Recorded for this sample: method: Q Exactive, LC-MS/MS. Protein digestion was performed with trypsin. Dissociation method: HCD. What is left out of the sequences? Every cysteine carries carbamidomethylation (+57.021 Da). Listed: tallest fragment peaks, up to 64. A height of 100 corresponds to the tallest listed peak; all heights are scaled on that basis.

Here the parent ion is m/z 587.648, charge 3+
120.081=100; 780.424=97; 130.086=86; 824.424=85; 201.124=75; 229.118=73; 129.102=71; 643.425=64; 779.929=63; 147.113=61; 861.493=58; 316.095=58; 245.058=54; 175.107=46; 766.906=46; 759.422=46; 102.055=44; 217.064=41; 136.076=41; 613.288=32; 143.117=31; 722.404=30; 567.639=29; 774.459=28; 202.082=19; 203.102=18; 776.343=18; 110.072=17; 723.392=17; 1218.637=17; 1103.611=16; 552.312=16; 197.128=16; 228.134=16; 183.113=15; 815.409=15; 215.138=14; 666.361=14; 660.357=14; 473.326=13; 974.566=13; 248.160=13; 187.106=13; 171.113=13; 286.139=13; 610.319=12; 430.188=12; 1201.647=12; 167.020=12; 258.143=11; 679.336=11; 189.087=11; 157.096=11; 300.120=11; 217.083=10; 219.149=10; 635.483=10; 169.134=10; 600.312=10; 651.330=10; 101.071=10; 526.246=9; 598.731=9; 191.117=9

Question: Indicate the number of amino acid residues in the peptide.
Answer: Residue count: 16.

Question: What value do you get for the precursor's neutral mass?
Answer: It comes to 1759.922 Da, via (m/z − 1.00728) × 3.

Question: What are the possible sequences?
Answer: IDSNLDELSMGLGRLK
Conf.: secure

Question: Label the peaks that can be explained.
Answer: {"130.09": "y1-17", "824.42": "y15^2", "201.12": "a2", "229.12": "b2", "129.10": "y1-18", "643.43": "y6", "147.11": "y1", "861.49": "y8", "766.91": "y14^2", "102.06": "imm E", "774.46": "y7", "723.39": "y13^2", "1218.64": "y11", "1103.61": "y10", "552.31": "y10^2", "228.13": "GLG internal", "815.41": "y15-18^2", "666.36": "y12^2", "473.33": "y4", "974.57": "y9", "430.19": "b4", "1201.65": "y11-17", "526.25": "b5-17"}

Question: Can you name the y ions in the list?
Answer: y1, y4, y6, y7, y8, y9, y10, y11, y12, y13, y14 and y15.